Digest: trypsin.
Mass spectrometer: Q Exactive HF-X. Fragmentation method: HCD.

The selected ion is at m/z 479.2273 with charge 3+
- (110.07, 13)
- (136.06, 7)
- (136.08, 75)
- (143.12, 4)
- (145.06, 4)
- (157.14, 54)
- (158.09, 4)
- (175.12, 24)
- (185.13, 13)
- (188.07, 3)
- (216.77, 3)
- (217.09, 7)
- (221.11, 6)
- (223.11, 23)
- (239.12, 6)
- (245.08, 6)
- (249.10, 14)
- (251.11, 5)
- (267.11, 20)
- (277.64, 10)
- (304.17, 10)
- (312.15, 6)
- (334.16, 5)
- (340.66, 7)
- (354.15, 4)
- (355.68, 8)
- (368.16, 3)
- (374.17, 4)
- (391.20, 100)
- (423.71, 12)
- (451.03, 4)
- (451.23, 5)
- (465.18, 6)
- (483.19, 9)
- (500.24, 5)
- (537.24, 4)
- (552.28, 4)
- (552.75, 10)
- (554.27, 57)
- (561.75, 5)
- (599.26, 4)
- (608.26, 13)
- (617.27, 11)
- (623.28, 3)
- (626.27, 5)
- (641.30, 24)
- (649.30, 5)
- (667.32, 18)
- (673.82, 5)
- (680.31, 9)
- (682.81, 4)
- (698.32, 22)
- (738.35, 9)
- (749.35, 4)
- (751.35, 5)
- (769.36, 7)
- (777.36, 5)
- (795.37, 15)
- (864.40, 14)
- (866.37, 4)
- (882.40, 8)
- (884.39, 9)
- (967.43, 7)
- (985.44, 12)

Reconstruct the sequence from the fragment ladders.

For the precursor at m/z 479.2273 in charge state 3+, the neutral mass is 1434.660 Da.

y-ion series, C-terminus onward, starting at 19.018 (water plus a proton):
y1 175.12: +156.10 = R
y2 304.17: +129.05 = E
y3 391.20: +87.03 = S
y4 554.27: +163.07 = Y
y5 641.30: +87.03 = S
y6 698.32: +57.02 = G
y7 769.36: +71.04 = A
y8 884.39: +115.03 = D
y9 985.44: +101.05 = T
Last y -> MH+ (whole peptide): 450.23 = residues not identified by this step

b series, read from the N-terminus, starting from a proton (1.007):
b2 185.13: +184.12 = a gap that could be A + L/I
b4 451.23: +266.10 = a gap that could be E + H
b5 552.28: +101.05 = T
b6 667.32: +115.04 = D
b7 738.35: +71.03 = A
b8 795.37: +57.02 = G
b9 882.40: +87.03 = S

Sequence with mass gaps: [gap 184.12][gap 266.10]TDAGSYSER.

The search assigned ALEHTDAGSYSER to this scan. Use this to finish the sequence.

AL accounts for the 184.12 gap (calc. 184.121).
EH accounts for the 266.10 gap (calc. 266.102).
Total: 1434.638 Da calculated, 1434.660 Da from the precursor.

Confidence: 99%
Annotated peaks: 110.07 is imm. H | 136.08 is imm. Y | 145.06 is int GS | 157.14 is a2 | 158.09 is y1-NH3 | 175.12 is y1 | 185.13 is b2 | 217.09 is int TD | 221.11 is int HT-H2O | 223.11 is int SY-CO | 239.12 is int HT | 249.10 is int EH-H2O | 251.11 is int SY | 267.11 is int EH | 277.64 is y4++ | 304.17 is y2 | 312.15 is y5-H2O++ | 334.16 is b6++ | 340.66 is y6-H2O++ | 354.15 is int HTD | 368.16 is int EHT | 374.17 is y3-NH3 | 391.20 is y3 | 451.23 is b4 | 483.19 is int EHTD | 537.24 is y4-NH3 | 552.28 is b5 | 552.75 is y10-H2O++ | 554.27 is y4 | 561.75 is y10++ | 617.27 is y11-H2O++ | 623.28 is y5-H2O | 626.27 is y11++ | 641.30 is y5 | 649.30 is b6-H2O | 667.32 is b6 | 673.82 is y12-H2O++ | 680.31 is y6-H2O | 682.81 is y12++ | 698.32 is y6 | 738.35 is b7 | 751.35 is y7-H2O | 769.36 is y7 | 777.36 is b8-H2O | 795.37 is b8 | 864.40 is b9-H2O | 866.37 is y8-H2O | 882.40 is b9 | 884.39 is y8 | 967.43 is y9-H2O | 985.44 is y9